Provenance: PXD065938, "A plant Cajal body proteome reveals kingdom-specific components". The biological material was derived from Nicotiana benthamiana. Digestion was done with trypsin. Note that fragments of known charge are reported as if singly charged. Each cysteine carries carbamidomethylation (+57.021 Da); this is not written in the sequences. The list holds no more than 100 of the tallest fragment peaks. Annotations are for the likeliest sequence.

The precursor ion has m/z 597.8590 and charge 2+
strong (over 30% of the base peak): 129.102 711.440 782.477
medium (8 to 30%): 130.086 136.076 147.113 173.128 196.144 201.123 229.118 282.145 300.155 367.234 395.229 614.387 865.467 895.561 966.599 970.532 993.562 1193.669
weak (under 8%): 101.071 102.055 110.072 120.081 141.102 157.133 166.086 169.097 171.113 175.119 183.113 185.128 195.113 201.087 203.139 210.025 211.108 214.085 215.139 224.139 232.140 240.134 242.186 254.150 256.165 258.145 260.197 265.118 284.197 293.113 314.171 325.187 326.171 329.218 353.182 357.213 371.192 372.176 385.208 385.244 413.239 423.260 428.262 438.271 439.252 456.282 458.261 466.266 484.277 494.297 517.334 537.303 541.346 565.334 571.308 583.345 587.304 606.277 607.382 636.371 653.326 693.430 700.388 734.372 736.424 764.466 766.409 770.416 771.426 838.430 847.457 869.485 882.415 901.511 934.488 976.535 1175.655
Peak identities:
147.113,y1 +K
517.334,y5
614.387,y6 +P
711.440,y7 +P
782.477,y8 +A
895.561,y9 +L
966.599,y10 +A
229.118,b2 +EV
300.155,b3 +A
413.239,b4 +L
484.277,b5 +A
129.102,y1-H2O
130.086,y1-NH3
693.430,y7-H2O
764.466,y8-H2O
211.108,b2-H2O
282.145,b3-H2O
395.229,b4-H2O
466.266,b5-H2O
102.055,a1
201.123,a2
385.244,a4
456.282,a5
141.102,AP-CO internal
157.133,AL-CO internal
169.097,AP internal
171.113,VA internal
185.128,AL internal
195.113,PP internal
215.139,TI internal
256.165,ALA internal
284.197,VAL internal
353.182,PPGT internal
565.334,PPGTIV internal
Ranked matches:
* EVALAPPGTIVK 95%
Mods: none
Formula: C55H95N13O16
Residues the ladder does not order: E1-V2, G8-V11